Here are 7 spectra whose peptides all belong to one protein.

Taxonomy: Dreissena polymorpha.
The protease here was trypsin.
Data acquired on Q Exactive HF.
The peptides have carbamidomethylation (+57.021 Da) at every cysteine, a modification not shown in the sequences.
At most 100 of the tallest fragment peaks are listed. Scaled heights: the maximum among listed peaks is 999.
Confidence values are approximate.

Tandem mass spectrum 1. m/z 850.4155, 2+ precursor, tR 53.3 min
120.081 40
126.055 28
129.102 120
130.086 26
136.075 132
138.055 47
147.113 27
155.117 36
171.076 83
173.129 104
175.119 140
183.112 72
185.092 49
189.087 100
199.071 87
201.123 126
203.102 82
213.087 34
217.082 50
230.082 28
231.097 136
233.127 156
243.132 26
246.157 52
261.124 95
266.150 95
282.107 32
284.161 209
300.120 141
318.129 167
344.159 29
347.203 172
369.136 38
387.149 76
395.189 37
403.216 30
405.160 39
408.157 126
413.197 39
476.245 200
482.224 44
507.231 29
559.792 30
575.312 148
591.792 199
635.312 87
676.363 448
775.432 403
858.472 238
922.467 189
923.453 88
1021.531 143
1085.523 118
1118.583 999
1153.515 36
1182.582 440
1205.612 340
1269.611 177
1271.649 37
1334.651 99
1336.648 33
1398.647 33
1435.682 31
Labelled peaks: 136.075 = immonium Y | 171.076 = internal ST-H2O | 173.129 = a2 | 175.119 = y1 | 183.112 = b2-H2O | 185.092 = internal SP | 189.087 = internal ST | 199.071 = internal ES-H2O | 201.123 = b2 | 203.102 = internal TE-CO | 213.087 = internal TE-H2O | 217.082 = internal ES | 231.097 = internal TE | 233.127 = internal PY-CO | 246.157 = y2 | 261.124 = internal PY | 284.161 = b3-H2O | 300.120 = internal STE-H2O | 318.129 = internal STE | 347.203 = y3 | 405.160 = internal STES | 408.157 = internal PYM(+15.99) | 413.197 = b4-H2O | 476.245 = y4 | 507.231 = internal PYM(+15.99)V | 559.792 = y10-CH4SO^2+ | 575.312 = y5 | 591.792 = y10^2+ | 635.312 = y11^2+ | 676.363 = y6 | 775.432 = y7 | 858.472 = y8-CH4SO | 922.467 = y8 | 1021.531 = y9-CH4SO | 1085.523 = y9 | 1118.583 = y10-CH4SO | 1182.582 = y10 | 1205.612 = y11-CH4SO | 1269.611 = y11 | 1334.651 = y12-CH4SO | 1398.647 = y12
ID: LSTESPYM(+15.99)VTVETAR
Match probability: 0.99

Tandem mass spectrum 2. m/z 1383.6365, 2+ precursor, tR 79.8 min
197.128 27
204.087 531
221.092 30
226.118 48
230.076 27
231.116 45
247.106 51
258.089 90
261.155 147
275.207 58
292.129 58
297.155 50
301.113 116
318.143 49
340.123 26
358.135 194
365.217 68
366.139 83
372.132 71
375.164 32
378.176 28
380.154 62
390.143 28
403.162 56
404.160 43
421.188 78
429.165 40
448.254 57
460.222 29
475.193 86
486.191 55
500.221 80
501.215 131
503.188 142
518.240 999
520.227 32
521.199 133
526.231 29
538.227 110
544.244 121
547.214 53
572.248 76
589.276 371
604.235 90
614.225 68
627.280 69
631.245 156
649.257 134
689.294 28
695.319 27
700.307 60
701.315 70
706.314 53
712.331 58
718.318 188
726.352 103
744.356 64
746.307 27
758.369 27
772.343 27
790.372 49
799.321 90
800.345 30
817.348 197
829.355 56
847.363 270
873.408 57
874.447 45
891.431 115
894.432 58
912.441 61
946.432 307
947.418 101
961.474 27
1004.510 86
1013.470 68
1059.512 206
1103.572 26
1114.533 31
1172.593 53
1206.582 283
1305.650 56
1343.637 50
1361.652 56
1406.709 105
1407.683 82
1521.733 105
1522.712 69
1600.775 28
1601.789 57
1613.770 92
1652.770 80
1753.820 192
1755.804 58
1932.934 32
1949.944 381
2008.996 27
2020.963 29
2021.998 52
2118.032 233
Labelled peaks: 197.128 = internal PV | 221.092 = b2 | 226.118 = internal QP | 230.076 = internal GGD | 258.089 = internal PC | 261.155 = y2 | 292.129 = b3 | 297.155 = internal QPA | 301.113 = internal GDQ | 358.135 = internal GGDQ | 365.217 = internal PAPV | 372.132 = internal PCN | 404.160 = y3-NH3 | 421.188 = y3 | 501.215 = y4-NH3 | 503.188 = b6-H2O | 518.240 = y4 | 521.199 = b6 | 544.244 = internal PVTMD | 572.248 = y5-NH3 | 589.276 = y5 | 631.245 = b7-H2O | 649.257 = b7 | 700.307 = y6-H2O | 718.318 = y6 | 746.307 = b8 | 817.348 = b9 | 829.355 = y7-H2O | 847.363 = y7 | 946.432 = y8 | 1013.470 = b11 | 1059.512 = y9 | 1206.582 = y10 | 1305.650 = y11 | 1406.709 = y12 | 1521.733 = y13 | 1652.770 = y14 | 1753.820 = y15 | 1949.944 = y17 | 2020.963 = y18 | 2118.032 = y19
ID: YGAGGDQPAPVTMDTVFIVEEAPCNK
Match probability: 0.99

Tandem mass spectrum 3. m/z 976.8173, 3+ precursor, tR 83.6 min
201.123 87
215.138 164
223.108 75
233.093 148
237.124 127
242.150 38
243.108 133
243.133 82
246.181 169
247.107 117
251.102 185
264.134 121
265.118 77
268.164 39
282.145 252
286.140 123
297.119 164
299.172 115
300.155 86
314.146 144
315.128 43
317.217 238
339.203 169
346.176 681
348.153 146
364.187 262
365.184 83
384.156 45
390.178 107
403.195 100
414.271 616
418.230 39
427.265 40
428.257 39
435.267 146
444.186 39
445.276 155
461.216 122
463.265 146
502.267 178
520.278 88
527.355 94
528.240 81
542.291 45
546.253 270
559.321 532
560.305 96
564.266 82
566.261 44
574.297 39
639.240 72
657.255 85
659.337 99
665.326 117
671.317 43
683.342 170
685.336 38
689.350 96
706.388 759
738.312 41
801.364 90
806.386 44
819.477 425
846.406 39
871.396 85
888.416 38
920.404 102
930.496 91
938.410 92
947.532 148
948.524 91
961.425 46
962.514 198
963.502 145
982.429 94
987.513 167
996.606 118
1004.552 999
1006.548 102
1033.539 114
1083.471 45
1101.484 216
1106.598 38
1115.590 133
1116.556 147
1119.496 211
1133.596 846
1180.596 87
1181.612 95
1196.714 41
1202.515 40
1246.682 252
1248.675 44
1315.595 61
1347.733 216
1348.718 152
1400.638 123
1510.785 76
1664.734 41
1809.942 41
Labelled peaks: 201.123 = internal SL | 215.138 = internal TI | 223.108 = a2 | 233.093 = b2-H2O | 237.124 = internal TY-CO | 242.150 = internal QL | 243.108 = internal NQ | 243.133 = internal IE | 246.181 = y2 | 247.107 = internal TY-H2O | 251.102 = b2 | 265.118 = internal TY | 282.145 = internal TPT-H2O | 297.119 = internal EGQ-H2O | 299.172 = internal GQL | 300.155 = internal TPT | 314.146 = internal NQA | 315.128 = internal EGQ | 317.217 = y3 | 346.176 = b3-H2O | 364.187 = b3 | 384.156 = internal GYY | 390.178 = internal FNQ | 427.265 = y4-H2O | 428.257 = y4-NH3 | 445.276 = y4 | 461.216 = internal FNQA | 502.267 = b5-H2O | 520.278 = b5 | 542.291 = y5-NH3 | 559.321 = y5 | 564.266 = internal PTTYT | 665.326 = b6-H2O | 683.342 = b6 | 706.388 = y6 | 819.477 = y7 | 846.406 = b7 | 930.496 = y8-NH3 | 947.532 = y8 | 961.425 = b8 | 987.513 = y9-NH3 | 1004.552 = y9 | 1101.484 = b10-H2O | 1115.590 = y10-H2O | 1116.556 = y10-NH3 | 1119.496 = b10 | 1133.596 = y10 | 1246.682 = y11 | 1347.733 = y12 | 1400.638 = b13-H2O | 1510.785 = y13 | 1664.734 = b15-H2O | 1809.942 = y16
ID: YSLVGYYDGTPTTYTIEGQLFNQAVK
Match probability: 0.99

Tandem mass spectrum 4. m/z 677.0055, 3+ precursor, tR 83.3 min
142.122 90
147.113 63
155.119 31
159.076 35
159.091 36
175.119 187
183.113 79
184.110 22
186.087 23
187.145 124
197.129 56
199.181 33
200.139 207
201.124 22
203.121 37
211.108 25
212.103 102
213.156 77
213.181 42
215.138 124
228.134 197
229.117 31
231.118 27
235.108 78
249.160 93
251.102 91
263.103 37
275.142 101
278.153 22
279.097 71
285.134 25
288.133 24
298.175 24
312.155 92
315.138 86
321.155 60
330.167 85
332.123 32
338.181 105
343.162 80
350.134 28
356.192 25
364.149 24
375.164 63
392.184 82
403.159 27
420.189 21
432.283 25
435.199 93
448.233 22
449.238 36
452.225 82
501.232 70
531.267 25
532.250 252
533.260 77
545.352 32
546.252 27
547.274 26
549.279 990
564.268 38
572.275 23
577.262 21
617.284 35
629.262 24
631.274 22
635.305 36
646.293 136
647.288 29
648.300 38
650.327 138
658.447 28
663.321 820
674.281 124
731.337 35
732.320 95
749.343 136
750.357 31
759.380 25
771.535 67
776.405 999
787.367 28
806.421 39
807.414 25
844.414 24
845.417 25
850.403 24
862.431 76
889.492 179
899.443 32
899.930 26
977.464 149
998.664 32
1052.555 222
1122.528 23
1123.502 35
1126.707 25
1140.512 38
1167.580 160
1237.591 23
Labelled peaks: 159.076 = internal SA | 175.119 = y1 | 184.110 = internal NP-CO | 186.087 = internal AN | 187.145 = a2 | 197.129 = b2-H2O | 201.124 = internal ID-CO | 212.103 = internal NP | 215.138 = b2 | 229.117 = internal ID | 235.108 = internal FS | 251.102 = internal DY-CO | 263.103 = internal DF | 275.142 = y4^2+ | 279.097 = internal DY | 312.155 = b3-H2O | 321.155 = y2-NH3 | 330.167 = b3 | 332.123 = internal DFS-H2O | 338.181 = y2 | 343.162 = internal NID | 350.134 = internal DFS | 364.149 = internal TDF | 375.164 = internal PNY | 392.184 = internal IDY | 420.189 = internal FSAN | 435.199 = y3-NH3 | 452.225 = y3 | 531.267 = y4-H2O | 532.250 = y4-NH3 | 546.252 = b5-H2O | 549.279 = y4 | 564.268 = b5 | 635.305 = b6 | 646.293 = y5-NH3 | 663.321 = y5 | 731.337 = b7-H2O | 732.320 = b7-NH3 | 749.343 = b7 | 759.380 = y6-NH3 | 776.405 = y6 | 844.414 = b8-H2O | 845.417 = b8-H2O iso1 | 862.431 = b8 | 889.492 = y7 | 977.464 = b9 | 1052.555 = y8 | 1123.502 = b10-NH3 | 1140.512 = b10 | 1167.580 = y9
ID: LTDFSANIDYILNPNYR
Match probability: 0.99
Likely co-fragmented peptide: NLQNLLILTAIK, charge 2, m/z 677.43; its peaks: 147.113 = y1 | 228.134 = b2 | 356.192 = b3 | 432.283 = y4 | 658.447 = y6 | 771.535 = y7 | 998.664 = y9

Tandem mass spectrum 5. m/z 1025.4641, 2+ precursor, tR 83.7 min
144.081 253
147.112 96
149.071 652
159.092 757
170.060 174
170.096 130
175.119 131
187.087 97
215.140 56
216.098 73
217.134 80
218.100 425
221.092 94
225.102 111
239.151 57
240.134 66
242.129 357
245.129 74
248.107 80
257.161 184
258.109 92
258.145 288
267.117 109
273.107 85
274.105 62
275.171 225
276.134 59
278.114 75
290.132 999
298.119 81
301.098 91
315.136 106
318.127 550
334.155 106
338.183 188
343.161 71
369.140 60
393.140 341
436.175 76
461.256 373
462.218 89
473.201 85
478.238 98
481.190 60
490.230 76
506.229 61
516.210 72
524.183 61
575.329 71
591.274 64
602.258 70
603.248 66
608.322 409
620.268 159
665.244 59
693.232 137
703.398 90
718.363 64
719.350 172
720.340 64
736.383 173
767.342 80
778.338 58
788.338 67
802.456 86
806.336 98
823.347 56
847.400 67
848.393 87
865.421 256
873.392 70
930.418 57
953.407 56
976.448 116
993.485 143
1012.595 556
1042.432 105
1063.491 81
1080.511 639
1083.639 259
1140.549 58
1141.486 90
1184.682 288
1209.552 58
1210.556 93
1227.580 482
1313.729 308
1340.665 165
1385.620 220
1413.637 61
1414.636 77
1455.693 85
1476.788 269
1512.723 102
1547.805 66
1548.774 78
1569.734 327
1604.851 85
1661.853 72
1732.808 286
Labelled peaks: 147.112 = y1 | 159.092 = immonium W | 216.098 = internal SQ | 221.092 = internal YG | 257.161 = y2-H2O | 258.109 = internal QE | 258.145 = y2-NH3 | 275.171 = y2 | 276.134 = internal QF | 278.114 = internal YGG | 290.132 = a2 | 318.127 = b2 | 334.155 = internal FW | 343.161 = internal GGDL | 393.140 = internal YGGD | 461.256 = y3 | 473.201 = internal SQEQ | 481.190 = b3 | 608.322 = y4 | 719.350 = y5-NH3 | 736.383 = y5 | 823.347 = b7 | 847.400 = y6-H2O | 848.393 = y6-NH3 | 865.421 = y6 | 976.448 = y7-NH3 | 993.485 = y7 | 1063.491 = y8-NH3 | 1080.511 = y8 | 1210.556 = y9-NH3 | 1227.580 = y9 | 1340.665 = y10 | 1455.693 = y11 | 1512.723 = y12 | 1569.734 = y13 | 1732.808 = y14
ID: WMYGGDLFSQEQFWQK
Match probability: 0.99
Likely co-fragmented peptide: TMHGGFLEGPISEGIYPFVSEVNCDYR, charge 3, m/z 1025.47; its peaks: 175.119 = y1 | 338.183 = y2 | 873.392 = b8 | 930.418 = b9 | 1042.432 = y8 | 1140.549 = b11 | 1385.620 = y11

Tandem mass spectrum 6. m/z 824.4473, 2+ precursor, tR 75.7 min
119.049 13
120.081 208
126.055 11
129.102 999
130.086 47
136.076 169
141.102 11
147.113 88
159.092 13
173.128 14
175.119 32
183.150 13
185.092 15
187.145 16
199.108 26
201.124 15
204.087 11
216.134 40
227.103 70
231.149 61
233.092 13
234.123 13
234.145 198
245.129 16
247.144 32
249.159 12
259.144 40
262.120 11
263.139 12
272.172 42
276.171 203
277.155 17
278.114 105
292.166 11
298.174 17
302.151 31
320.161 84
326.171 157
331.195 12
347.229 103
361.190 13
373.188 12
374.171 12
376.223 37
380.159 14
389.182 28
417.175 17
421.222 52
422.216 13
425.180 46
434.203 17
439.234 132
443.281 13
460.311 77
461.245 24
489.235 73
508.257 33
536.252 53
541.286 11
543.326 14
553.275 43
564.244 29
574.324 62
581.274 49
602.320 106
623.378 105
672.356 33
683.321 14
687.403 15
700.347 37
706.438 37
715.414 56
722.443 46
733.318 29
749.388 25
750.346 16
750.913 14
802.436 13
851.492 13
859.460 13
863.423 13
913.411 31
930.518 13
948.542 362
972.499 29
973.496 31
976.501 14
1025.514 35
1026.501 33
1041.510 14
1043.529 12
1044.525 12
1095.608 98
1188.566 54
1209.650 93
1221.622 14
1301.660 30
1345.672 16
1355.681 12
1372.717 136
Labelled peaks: 120.081 = immonium F | 129.102 = y1-H2O | 130.086 = y1-NH3 | 136.076 = immonium Y | 147.113 = y1 | 173.128 = internal LS-CO | 199.108 = internal PE-CO | 201.124 = internal LS | 216.134 = y2-H2O | 227.103 = internal PE | 234.123 = internal NF-CO | 234.145 = y2 | 245.129 = internal FP | 249.159 = internal YL-CO | 259.144 = b2-NH3 | 262.120 = internal NF | 263.139 = internal VY | 276.171 = b2 | 277.155 = internal YL | 278.114 = internal YN | 292.166 = internal KY | 326.171 = internal PEV | 347.229 = y3 | 374.171 = internal FPE | 376.223 = internal VYL | 421.222 = b3-H2O | 425.180 = internal YNF | 439.234 = b3 | 443.281 = y4-NH3 | 460.311 = y4 | 489.235 = internal PEVY | 536.252 = b4-NH3 | 553.275 = b4 | 602.320 = internal PEVYL | 623.378 = y5 | 672.356 = a5 | 683.321 = b5-NH3 | 700.347 = b5 | 722.443 = y6 | 750.913 = y12^2+ | 851.492 = y7 | 948.542 = y8 | 1025.514 = b8 | 1095.608 = y9 | 1188.566 = b9 | 1209.650 = y10 | 1301.660 = b10 | 1355.681 = y11-NH3 | 1372.717 = y11
ID: FKYNFPEVYLLSK
Match probability: 0.90

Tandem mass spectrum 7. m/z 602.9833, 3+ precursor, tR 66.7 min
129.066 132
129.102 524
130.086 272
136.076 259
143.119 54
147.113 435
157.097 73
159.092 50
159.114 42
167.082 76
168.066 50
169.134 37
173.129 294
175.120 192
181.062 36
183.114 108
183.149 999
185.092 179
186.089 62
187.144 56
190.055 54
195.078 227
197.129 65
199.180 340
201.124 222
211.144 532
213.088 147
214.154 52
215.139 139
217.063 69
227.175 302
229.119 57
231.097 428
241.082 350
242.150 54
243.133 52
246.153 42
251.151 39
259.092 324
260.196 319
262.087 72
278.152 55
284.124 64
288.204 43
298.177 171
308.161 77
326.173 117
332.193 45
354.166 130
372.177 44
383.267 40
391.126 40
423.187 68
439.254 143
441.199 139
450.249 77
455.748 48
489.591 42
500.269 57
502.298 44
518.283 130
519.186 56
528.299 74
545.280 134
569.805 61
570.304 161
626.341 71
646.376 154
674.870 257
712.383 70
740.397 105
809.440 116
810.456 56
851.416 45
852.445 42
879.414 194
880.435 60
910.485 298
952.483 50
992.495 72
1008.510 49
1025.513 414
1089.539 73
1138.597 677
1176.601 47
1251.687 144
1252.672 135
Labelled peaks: 129.102 = y1-H2O | 130.086 = y1-NH3 | 136.076 = immonium Y | 147.113 = y1 | 231.097 = a2 | 241.082 = b2-H2O | 259.092 = b2 | 260.196 = y2 | 298.177 = internal LSP | 354.166 = b3-H2O | 372.177 = b3 | 439.254 = internal PIID | 441.199 = b4-H2O | 455.748 = y7^2+ | 500.269 = y4-H2O | 518.283 = y4 | 569.805 = y9^2+ | 626.341 = y10^2+ | 646.376 = y5 | 674.870 = y11^2+ | 809.440 = y6 | 910.485 = y7 | 1025.513 = y8 | 1138.597 = y9 | 1251.687 = y10
ID: EELSPIIDTYKEEIK
Match probability: 0.99

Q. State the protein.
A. VWFD domain-containing protein (DPMN_105036, A0A9D4H8U5).